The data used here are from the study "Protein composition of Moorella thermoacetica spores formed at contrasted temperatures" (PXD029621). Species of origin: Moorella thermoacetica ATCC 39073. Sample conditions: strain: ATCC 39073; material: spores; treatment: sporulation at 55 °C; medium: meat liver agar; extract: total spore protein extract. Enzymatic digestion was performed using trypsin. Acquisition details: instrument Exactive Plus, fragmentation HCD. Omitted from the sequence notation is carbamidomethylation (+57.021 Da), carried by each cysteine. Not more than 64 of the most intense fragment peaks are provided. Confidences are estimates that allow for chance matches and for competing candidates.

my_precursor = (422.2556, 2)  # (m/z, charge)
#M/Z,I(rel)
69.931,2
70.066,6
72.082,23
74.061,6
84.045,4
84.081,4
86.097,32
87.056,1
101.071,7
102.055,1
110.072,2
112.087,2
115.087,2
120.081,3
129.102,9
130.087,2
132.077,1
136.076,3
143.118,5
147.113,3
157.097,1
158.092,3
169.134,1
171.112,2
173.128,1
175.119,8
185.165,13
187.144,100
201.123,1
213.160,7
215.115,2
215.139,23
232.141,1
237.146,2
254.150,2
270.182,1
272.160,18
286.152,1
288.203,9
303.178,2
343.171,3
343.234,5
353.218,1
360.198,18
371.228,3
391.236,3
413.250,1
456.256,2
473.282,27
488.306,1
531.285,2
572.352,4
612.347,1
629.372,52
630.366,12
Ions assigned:
immonium V 72.082
a1 74.061
immonium L/I 86.097
immonium R-NH3 112.087
internal GV-CO 129.102
internal LG-CO 143.118
internal GV 157.097
y1-NH3 158.092
internal LG 171.112
y1 175.119
internal VI-CO 185.165
a2 187.144
internal VI 213.160
y2-NH3 215.115
b2 215.139
y2 232.141
y5++ 237.146
b3-H2O 254.150
internal LGV 270.182
b3 272.160
y3-NH3 286.152
y3 303.178
y4-NH3 343.171
a4 343.234
b4-H2O 353.218
y4 360.198
b4 371.228
precursor-H2O++ 413.250
y5-NH3 456.256
y5 473.282
y6 572.352
y7-NH3 612.347
y7 629.372
Top hit: TLGVIGAGR - very strong
Modified residues: none; Monoisotopic mass: 842.4974 Da; Mass error: -0.9 ppm; Cleavages seen: 7 of 8; Neutral mass: 842.497 Da